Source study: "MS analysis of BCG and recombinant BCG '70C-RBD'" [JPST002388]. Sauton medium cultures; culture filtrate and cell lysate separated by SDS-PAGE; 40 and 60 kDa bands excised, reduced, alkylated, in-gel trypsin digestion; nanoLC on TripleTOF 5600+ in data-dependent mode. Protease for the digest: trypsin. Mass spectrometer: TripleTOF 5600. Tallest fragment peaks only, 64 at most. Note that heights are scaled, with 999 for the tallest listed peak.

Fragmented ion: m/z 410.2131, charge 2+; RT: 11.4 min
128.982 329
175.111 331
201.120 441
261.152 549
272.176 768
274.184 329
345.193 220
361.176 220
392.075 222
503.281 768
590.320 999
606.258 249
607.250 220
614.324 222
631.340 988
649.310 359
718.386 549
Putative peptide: TSEVEVR (good)
Elemental formula: C33H58N10O14
Calculated monoisotopic mass: 818.4134 Da
Error: -2.1 ppm
Matched intensity: 27%
Cleavages seen: 3 of 6
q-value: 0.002
Precursor neutral mass: 818.412 Da
Order not fixed by the main ion series: E3-E5, V6-R7
Fragment assignments: y2 274.184, y5 631.340, y6 718.386, y5-NH3 614.324